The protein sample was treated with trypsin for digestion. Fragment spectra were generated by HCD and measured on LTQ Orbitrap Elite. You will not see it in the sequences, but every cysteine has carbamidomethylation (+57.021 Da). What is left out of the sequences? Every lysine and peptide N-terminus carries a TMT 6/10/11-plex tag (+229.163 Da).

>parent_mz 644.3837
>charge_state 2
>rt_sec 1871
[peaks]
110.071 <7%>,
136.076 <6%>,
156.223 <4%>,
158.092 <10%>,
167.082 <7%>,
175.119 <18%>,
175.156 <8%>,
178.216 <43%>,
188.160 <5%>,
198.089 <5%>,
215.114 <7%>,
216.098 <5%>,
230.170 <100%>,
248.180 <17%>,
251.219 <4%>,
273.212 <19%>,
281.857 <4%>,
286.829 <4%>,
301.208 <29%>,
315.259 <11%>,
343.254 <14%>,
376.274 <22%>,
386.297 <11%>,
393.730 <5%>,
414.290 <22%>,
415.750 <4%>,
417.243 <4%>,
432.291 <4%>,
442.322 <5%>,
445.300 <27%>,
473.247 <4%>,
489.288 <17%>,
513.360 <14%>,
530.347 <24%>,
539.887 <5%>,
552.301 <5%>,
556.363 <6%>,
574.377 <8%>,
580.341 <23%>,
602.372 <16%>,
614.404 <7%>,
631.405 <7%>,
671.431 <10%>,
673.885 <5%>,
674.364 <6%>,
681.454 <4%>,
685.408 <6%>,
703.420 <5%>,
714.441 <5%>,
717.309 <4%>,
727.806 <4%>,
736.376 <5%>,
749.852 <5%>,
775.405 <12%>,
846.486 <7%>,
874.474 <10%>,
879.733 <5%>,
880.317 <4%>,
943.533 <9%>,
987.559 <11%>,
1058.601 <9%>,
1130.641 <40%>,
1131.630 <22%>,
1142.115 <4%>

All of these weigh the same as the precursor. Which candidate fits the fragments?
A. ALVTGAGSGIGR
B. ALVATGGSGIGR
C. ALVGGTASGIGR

Pick A, ALVTGAGSGIGR.

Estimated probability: 99%
Peak identities: 158.092 y1-NH3 | 175.119 y1 | 198.089 AGS-H2O internal | 215.114 y2-NH3 | 216.098 AGS internal | 230.170 tag ion | 273.212 a1 | 301.208 b1 | 386.297 a2 | 414.290 b2 | 513.360 b3 | 614.404 b4 | 671.431 b5 | 674.364 y8 | 775.405 y9 | 874.474 y10 | 943.533 b9 | 987.559 y11